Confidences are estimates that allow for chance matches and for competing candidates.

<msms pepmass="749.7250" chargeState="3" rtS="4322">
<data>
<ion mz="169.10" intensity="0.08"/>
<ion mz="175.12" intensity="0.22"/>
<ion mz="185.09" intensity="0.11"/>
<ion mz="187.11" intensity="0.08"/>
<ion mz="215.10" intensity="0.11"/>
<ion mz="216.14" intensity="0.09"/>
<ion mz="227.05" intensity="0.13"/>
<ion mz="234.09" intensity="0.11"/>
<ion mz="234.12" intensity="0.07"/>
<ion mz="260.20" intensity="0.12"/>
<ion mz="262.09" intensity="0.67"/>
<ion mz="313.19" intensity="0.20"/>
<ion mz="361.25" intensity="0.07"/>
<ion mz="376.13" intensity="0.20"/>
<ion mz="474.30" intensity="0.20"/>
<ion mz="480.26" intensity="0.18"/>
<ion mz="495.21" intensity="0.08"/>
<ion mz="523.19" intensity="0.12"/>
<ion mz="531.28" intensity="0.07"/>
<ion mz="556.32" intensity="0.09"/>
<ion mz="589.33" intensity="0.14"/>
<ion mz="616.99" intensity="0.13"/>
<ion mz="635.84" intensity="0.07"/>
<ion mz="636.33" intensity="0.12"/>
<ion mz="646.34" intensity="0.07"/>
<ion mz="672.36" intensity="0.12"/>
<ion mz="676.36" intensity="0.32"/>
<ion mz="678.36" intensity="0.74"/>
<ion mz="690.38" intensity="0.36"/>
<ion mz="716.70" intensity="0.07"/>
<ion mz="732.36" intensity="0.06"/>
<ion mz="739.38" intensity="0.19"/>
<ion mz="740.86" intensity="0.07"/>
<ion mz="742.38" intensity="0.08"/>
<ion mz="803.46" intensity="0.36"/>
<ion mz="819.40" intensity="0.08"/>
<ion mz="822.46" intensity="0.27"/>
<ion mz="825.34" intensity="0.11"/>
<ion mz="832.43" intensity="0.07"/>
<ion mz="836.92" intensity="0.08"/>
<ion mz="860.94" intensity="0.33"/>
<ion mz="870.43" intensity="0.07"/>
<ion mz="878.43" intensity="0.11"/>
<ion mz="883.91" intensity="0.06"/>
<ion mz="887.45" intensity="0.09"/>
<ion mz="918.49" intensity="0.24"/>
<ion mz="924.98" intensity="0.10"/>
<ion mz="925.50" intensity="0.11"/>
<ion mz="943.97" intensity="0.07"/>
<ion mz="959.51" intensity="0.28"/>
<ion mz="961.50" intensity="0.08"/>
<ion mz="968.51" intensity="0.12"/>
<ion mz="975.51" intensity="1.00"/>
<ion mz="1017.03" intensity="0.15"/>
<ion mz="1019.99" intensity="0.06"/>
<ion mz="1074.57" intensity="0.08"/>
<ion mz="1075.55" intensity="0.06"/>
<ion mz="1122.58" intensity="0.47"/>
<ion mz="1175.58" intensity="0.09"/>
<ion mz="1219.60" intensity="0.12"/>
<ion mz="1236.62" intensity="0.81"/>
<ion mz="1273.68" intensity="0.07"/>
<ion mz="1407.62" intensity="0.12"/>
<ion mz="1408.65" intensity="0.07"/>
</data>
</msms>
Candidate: VDPSKGSVGFGSGLHGWAFTLK, probability 99%
Modifications: none
Precursor error: +2.1 ppm
Intensity explained: 32%
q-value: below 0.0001
From protein: Tr-type G domain-containing protein (A0A7M7G7I0)
Measured neutral mass: 2246.153 Da
Order not shown by the fragments: S7-V8, G9-F10, G11-G13, G16-A18, L21-K22
Assigned peaks:
187.11,a2
215.10,b2
260.20,y2
313.19,internal PSK
361.25,y3
480.26,y8 2+
556.32,y10-H2O 2+
635.84,b14-H2O 2+
678.36,y20 3+
716.70,y21 3+
739.38,y14 2+
822.46,y7
832.43,y16 2+
860.94,y17 2+
870.43,b18 2+
924.98,y18 2+
943.97,b19 2+
959.51,y8
968.51,y19 2+
1017.03,y20 2+
1074.57,y21 2+
1175.58,b13
1273.68,y12
Likely also present: TC[+57.0215]NFGDLTDSLVR, 2+, precursor 749.36. Ions: y1 175.12, b2 262.09, b3 376.13, y4 474.30, b4 523.19, y5 589.33, y6 690.38, y7 803.46, y8 918.49, y9 975.51, y10 1122.58, y11 1236.62

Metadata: The biological source of the sample is Nasonia vitripennis. enzyme=trypsin. Recorded on Q Exactive HF.